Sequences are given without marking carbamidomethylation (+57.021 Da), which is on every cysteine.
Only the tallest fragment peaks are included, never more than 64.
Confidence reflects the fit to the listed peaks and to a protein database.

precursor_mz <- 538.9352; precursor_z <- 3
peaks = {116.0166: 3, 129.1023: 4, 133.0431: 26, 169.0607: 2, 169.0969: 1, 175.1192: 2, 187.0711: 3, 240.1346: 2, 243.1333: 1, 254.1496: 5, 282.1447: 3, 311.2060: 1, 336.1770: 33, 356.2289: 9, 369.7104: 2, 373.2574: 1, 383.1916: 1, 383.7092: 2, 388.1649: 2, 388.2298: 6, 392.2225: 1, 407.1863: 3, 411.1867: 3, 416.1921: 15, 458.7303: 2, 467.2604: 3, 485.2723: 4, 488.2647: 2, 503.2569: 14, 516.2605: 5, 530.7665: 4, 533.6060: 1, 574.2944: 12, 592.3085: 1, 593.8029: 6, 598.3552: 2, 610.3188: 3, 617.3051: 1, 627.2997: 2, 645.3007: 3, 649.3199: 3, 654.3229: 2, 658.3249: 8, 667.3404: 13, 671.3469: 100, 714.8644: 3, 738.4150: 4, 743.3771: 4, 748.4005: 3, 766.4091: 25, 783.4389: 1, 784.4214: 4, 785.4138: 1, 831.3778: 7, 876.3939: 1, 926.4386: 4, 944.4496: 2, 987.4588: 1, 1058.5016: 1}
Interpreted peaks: 133.04 imm. C(cam); 169.06 b2-H2O; 169.10 internal PA; 175.12 y1; 187.07 b2; 243.13 internal IE; 282.14 b3-H2O; 336.18 y6++; 356.23 internal KAGV; 383.71 b8-H2O++; 388.16 internal AGVC; 388.23 y3; 407.19 y7-H2O++; 411.19 b4-H2O; 416.19 y7++; 503.26 y4; 574.29 y5; 593.80 y11++; 610.32 b6-H2O; 649.32 y12-H2O++; 654.32 y6-NH3; 658.32 y12++; 667.34 b7-H2O; 671.35 y6; 714.86 y13++; 743.38 y14++; 766.41 b8-H2O; 784.42 b8; 831.38 y7; 926.44 b9-H2O; 944.45 b9; 987.46 y9; 1058.50 y10
Sequence: EGIEKAGVCPADNVR
Reliability: near certain
PTMs: only the fixed ones
Chemical formula: C66H111N21O24S
Explained intensity: 84%
Backbone bonds with an ion: 12 of 14
Neutral mass: 1613.784 Da

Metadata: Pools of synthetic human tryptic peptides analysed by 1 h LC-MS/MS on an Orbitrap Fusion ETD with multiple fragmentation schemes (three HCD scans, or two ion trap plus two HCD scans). Ion dissociation was performed by HCD. The sample consists of synthetic peptides.